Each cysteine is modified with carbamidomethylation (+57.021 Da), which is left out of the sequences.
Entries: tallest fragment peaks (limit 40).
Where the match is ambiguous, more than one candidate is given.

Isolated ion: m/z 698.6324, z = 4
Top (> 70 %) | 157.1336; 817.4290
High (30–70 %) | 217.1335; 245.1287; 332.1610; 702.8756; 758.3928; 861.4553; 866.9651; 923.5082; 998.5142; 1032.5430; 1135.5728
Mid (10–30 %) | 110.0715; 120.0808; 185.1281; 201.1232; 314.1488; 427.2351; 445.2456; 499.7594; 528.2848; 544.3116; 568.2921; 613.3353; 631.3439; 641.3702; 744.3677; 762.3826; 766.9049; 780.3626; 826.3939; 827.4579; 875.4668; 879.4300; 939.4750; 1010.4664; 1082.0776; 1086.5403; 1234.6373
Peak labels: y5 (528.28) | y6 (641.37) | y8 (861.46) | y9 (998.51) | y9++ (499.76) | y10 (1135.57) | y10++ (568.29) | y11 (1234.64) | y13++ (702.88) | y14++ (766.90) | y15++ (817.43) | y16++ (866.97) | y17++ (923.51) | y19++ (1032.54) | y20++ (1082.08) | b2 (185.13) | y14-NH3++ (758.39) | a2 (157.13) | int(SL) (201.12) | int(PF-CO) (217.13) | int(PF) (245.13) | int(PFS-H2O) (314.15) | int(PFS) (332.16) | int(LPFS) (445.25) | int(PFSLV) (544.31) | int(PFSLVS) (631.34) | immonium H (110.07) | immonium F (120.08)
Best match: ALPFSLVSMLVTQGLVHHGYLAANPR (99%)
Chemical formula: C128H203N35O33S
Calculated mass: 2790.5003 Da
Error: +0.1 ppm
Explained intensity: 79%
Bonds covered: 14 of 25
Source protein: OCIA domain-containing protein 2 (OCIAD2, Q3SYY7)
Location: 55-80
Protein's organism: Bos taurus
Observed mass: 2790.500 Da

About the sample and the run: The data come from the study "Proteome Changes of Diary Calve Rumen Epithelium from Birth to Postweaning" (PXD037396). Source organism: Bos taurus. The sample: strain: Holstein; material: rumen epithelium. Protein digestion was performed with trypsin. Instrument used: Q Exactive HF. Fragmentation used: HCD.